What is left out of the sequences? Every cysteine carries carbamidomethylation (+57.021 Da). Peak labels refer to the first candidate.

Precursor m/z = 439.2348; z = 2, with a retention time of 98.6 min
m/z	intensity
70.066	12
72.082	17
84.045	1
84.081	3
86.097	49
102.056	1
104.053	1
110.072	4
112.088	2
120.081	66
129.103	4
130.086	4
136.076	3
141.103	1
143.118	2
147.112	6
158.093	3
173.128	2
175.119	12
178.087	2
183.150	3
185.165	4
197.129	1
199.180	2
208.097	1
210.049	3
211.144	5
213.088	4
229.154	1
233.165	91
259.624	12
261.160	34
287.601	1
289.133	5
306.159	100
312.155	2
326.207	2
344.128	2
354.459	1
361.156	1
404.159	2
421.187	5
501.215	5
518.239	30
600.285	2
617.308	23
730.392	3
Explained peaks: 175.119 [y1], 306.159 [y2], 421.187 [y3], 518.239 [y4], 259.624 [y4^2], 617.308 [y5], 730.392 [y6], 261.160 [b2], 158.093 [y1-NH3], 289.133 [y2-NH3], 404.159 [y3-NH3], 501.215 [y4-NH3], 600.285 [y5-NH3], 233.165 [a2], 197.129 [internal-VP], 213.088 [internal-PD], 312.155 [internal-VPD], 344.128 [internal-PDM], 70.066 [P immonium], 72.082 [V immonium], 86.097 [L/I immonium], 104.053 [M immonium], 112.088 [R-NH3 immonium], 120.081 [F immonium]
Possible peptides:
#1 FIVPDMR: near certain
Formula: C40H64N10O10S
Monoisotopic mass: 876.4528 Da
Mass error: +2.6 ppm
Share of listed intensity explained: 89%
Taxon: Caenorhabditis elegans
Neutral mass: 876.455 Da

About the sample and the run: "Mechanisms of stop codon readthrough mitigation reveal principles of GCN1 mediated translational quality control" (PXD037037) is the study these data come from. Species in the dataset: Caenorhabditis elegans and Homo sapiens. For digestion, trypsin was used. Spectra were recorded on Q Exactive HF using HCD fragmentation.